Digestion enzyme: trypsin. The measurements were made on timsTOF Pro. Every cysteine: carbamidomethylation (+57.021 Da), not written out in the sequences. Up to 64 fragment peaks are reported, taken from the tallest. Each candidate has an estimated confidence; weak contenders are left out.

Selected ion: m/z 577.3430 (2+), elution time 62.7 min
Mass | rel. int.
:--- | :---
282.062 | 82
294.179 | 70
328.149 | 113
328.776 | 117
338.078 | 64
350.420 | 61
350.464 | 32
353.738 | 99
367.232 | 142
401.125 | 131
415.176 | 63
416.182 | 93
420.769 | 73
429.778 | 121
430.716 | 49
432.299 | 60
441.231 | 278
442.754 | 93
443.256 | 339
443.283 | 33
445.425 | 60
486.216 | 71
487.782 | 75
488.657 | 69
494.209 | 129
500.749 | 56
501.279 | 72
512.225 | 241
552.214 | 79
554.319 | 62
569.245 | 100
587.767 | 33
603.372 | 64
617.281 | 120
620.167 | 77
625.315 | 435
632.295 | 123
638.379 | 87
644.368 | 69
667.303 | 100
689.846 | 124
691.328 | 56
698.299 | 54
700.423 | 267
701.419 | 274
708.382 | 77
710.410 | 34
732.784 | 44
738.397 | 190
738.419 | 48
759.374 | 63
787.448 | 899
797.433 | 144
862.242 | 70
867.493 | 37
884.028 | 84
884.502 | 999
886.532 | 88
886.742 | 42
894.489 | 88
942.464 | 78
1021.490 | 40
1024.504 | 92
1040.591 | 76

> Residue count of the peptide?
11 residues in total.

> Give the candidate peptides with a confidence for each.
  IGVPSPTEIIK (near certain)

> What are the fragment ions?
328.149: int(PTE), 367.232: b(4), 415.176: int(SPTE), 441.231: int(PTEI), 442.754: y(8)²⁺, 554.319: int(PTEII), 603.372: y(5), 625.315: int(PSPTEI), 700.423: y(6), 787.448: y(7), 884.502: y(8), 894.489: b(9), 1040.591: y(10)

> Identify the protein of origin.
Nucleolar RNA helicase 2 (DDX21, A4FV23), residues 564 to 574.

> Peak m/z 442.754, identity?
That's y(8)²⁺ at m/z 442.754, in other words the last 8 residues (PSPTEIIK), charge 2+.